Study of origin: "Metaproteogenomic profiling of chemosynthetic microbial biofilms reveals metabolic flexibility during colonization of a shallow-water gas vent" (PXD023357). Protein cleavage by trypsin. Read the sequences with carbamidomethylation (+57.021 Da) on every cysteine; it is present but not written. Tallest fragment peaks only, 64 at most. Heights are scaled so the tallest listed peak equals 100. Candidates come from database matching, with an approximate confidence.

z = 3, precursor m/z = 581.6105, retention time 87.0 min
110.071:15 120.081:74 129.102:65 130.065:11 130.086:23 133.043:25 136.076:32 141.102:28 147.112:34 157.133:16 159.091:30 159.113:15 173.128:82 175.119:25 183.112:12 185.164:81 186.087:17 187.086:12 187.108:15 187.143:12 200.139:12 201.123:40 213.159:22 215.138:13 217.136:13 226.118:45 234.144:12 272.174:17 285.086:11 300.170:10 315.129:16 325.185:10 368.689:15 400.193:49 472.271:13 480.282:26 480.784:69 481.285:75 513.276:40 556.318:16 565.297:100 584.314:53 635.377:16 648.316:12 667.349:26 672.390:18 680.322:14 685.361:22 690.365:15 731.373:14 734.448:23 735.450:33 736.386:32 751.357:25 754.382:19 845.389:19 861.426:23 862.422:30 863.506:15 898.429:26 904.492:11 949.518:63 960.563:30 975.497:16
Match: RAGDIATCFADPSYAK
Confidence: 0.99
Modifications: only the fixed ones
Molecular formula: C75H115N21O25S
Calculated monoisotopic mass: 1741.8094 Da
Precursor mass error: +0.2 ppm
Explained intensity: 38%
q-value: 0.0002
Stretches of unproven order: R1-D4, P12-A15
Annotation:
ion	m/z
F immonium	120.081
y1-18	129.102
y1-17	130.086
C(cam) immonium	133.043
Y immonium	136.076
y1	147.112
y2-18	200.139
y2-17	201.123
b4	400.193
b5	513.276
a6	556.318
y5	565.297
b6	584.314
b7-18	667.349
y6	680.322
b7	685.361
y7	751.357
b8	845.389
y8	898.429